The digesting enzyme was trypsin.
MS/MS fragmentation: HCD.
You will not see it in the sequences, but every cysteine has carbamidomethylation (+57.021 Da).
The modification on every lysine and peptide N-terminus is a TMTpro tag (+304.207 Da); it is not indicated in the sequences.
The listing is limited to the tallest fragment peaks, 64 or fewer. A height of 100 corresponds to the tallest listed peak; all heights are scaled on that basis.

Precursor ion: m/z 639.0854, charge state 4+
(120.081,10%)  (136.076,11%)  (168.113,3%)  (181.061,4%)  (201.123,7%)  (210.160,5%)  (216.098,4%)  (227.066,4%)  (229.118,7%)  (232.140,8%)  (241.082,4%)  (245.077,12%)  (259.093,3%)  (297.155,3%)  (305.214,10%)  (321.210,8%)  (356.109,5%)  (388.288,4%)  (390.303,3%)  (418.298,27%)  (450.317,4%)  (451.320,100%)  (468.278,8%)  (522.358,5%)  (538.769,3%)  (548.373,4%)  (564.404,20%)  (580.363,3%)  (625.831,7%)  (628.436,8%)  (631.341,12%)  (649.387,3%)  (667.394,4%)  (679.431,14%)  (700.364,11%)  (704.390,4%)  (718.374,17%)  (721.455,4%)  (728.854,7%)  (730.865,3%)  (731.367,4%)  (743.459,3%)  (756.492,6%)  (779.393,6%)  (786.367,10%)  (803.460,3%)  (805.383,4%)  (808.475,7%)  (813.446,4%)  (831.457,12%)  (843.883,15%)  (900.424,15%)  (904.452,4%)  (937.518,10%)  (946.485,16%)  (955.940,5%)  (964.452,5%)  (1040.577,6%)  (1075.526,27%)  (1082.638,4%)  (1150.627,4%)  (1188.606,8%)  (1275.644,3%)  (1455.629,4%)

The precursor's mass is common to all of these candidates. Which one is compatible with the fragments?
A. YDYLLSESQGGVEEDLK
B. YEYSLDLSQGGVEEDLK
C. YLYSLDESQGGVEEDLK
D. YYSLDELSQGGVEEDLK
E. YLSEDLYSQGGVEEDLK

(D)
Per candidate, the matched b and y ions number 9 for A, 10 for B, 11 for C, 14 for D and 9 for E.

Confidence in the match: firm, 99%
Peak identities: 136.076 -> Imm-Y, 201.123 -> int. SL, 216.098 -> int. SQ, 227.066 -> int. DE-H2O, 229.118 -> int. LD, 241.082 -> int. EE-H2O, 245.077 -> int. DE, 259.093 -> int. EE, 305.214 -> whole tag, 451.320 -> y1, 468.278 -> b1, 564.404 -> y2, 631.341 -> b2, 679.431 -> y3, 700.364 -> b3-H2O, 718.374 -> b3, 803.460 -> a4, 808.475 -> y4, 813.446 -> b4-H2O, 831.457 -> b4, 937.518 -> y5, 946.485 -> b5, 1075.526 -> b6, 1150.627 -> y8, 1188.606 -> b7, 1275.644 -> b8